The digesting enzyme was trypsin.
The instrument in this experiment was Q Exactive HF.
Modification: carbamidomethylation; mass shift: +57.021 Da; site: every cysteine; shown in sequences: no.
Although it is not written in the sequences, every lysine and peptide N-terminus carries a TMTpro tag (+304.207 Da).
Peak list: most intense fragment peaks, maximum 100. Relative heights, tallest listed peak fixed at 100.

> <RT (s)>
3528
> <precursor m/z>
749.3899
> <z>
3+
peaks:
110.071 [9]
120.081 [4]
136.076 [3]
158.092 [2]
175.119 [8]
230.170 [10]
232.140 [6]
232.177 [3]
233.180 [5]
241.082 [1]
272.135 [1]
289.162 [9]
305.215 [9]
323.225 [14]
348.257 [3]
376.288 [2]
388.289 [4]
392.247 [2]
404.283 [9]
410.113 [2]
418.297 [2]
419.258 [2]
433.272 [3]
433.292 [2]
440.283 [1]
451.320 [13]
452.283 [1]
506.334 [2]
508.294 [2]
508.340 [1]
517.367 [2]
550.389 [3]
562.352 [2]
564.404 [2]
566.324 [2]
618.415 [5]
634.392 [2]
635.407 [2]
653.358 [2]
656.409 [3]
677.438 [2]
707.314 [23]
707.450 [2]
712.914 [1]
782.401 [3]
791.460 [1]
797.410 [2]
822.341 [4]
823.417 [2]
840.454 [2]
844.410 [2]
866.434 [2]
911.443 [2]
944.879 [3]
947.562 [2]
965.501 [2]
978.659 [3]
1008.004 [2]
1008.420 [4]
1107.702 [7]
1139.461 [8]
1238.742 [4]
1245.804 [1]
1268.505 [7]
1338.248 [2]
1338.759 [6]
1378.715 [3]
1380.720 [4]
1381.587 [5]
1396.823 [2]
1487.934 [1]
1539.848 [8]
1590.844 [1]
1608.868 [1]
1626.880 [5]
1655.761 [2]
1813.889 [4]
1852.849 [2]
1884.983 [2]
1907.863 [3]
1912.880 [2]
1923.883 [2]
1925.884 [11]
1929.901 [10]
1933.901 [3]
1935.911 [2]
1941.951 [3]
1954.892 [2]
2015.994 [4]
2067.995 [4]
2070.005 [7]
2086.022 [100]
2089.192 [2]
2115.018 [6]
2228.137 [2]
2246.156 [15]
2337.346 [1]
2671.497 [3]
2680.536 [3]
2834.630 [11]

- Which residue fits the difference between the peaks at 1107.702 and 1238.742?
  They sit 131.040 apart, and that matches methionine (M) (residue mass 131.040).

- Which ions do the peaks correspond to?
  707.314 is y6, 2246.156 is precursor, 305.215 is cleaved tag, 175.119 is y1, 1139.461 is y9, 1539.848 is b7, 1268.505 is y10, 1107.702 is b4, 232.140 is y2, 1381.587 is y11, 1626.880 is b8, 1008.420 is y8, 1238.742 is b5, 1813.889 is y12, 822.341 is y7, 978.659 is b3, 433.272 is b1, 158.092 is y1-NH3, 433.292 is b2^2+, 1608.868 is b8-H2O, 712.914 is b6^2+

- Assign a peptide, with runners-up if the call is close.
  {"QKIEMWDSMQEGR": 0.99}

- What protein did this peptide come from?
  Selenoprotein S (Selenos, Q8VHV8), residues 114 to 126; it is shared, with other genes numbering 1.